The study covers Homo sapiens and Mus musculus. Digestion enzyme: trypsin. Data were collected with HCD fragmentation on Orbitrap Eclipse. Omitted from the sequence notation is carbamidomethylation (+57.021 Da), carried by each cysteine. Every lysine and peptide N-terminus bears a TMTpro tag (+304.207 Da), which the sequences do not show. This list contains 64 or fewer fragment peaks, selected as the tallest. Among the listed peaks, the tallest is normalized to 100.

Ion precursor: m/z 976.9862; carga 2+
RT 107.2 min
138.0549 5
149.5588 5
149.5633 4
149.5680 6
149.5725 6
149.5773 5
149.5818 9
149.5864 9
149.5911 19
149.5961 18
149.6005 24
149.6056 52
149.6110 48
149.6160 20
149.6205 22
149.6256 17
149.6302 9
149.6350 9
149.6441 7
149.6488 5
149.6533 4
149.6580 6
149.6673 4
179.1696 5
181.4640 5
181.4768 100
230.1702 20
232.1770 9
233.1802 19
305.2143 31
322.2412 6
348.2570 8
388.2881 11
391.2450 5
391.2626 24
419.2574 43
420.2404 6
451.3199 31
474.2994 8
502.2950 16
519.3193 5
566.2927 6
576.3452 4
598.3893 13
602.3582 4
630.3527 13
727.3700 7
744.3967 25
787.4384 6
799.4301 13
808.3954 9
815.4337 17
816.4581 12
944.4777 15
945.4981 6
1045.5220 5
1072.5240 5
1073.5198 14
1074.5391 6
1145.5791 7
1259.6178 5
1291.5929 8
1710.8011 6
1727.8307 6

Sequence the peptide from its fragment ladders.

Precursor neutral mass is 1951.958 Da (m/z 976.9862, charge state 2+).

With water plus a proton (19.018) as the starting point, the y ladder from the C-terminus reads:
y1 451.3199: +432.3021 = K(+304.21)
y2 598.3893: +147.0694 = F
y ion 816.4581: +218.0688 = a gap that may be A + M(+15.99), or M + S (this step gives no order)
y ion 945.4981: +129.0400 = E
y ion 1074.5391: +129.0410 = E
y ion 1145.5791: +71.0400 = A
y ion 1259.6178: +114.0387 = N
The last y ion falls 693.35 short of MH+, which corresponds to a stretch that the mass alone does not identify

We read the b series from the N-terminus, starting from a proton (1.007):
b1 419.2574: +418.2501 = N with the terminal +304.21
b2 566.2927: +147.0353 = M(+15.99)
b4 808.3954: +242.1027 = a gap that may be N + Q (this step gives no order)

Joining the ladders at b 566.2927 and y 1259.6178: 128.06 = Q

Sequence with mass gaps: NM[Oxidation]QNAEE[218.0688]FK.

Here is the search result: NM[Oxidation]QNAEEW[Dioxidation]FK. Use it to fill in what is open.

Gap 218.0688 -> W[Dioxidation] (218.069)
Total: 1951.960 Da calculated, 1951.958 Da from the precursor.

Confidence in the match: highly likely, 90%
Matched peaks:
- tag ion, 305.2143
- a1, 391.2626
- b1, 419.2574
- y1, 451.3199
- b2-CH4SO, 502.2950
- b2, 566.2927
- y2, 598.3893
- b3-CH4SO, 630.3527
- b4-CH4SO, 744.3967
- y3-NH3, 799.4301
- b4, 808.3954
- b5-CH4SO, 815.4337
- y3, 816.4581
- b6-CH4SO, 944.4777
- y4, 945.4981
- b7-CH4SO, 1073.5198
- y5, 1074.5391
- y6, 1145.5791
- y7, 1259.6178
- b8-CH4SO, 1291.5929